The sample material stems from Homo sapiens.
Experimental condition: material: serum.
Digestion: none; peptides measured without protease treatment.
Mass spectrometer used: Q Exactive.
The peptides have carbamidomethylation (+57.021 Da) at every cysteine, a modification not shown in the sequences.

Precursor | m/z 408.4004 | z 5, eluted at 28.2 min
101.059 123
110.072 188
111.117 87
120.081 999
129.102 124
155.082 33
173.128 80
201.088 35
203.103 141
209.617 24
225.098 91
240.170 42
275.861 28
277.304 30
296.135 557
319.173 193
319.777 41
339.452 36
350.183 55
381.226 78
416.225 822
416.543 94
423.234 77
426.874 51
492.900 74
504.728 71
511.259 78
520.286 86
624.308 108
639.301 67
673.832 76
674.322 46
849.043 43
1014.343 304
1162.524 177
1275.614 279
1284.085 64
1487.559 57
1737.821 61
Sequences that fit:
  NTKESSSHHPGIAEFPSRG (90%)
Modified residues: none
Precursor mass error: -0.4 ppm
Matched intensity: 54%
From protein: Fibrinogen alpha chain (FGA, P02671)
Precursor neutral mass: 2036.966 Da
Residues whose order the peaks leave open: N1-H9, P10-G11, E14-F15, S17-G19
Peaks accounted for: {"imm. F": 120.08, "y4": 416.23, "b12": 1275.61, "y3": 319.17, "imm. H": 110.07, "b11": 1162.52, "SH internal": 225.10, "b13(2+)": 673.83, "b9(2+)": 504.73, "y6-H2O": 674.32, "AE internal": 201.09, "PG internal": 155.08}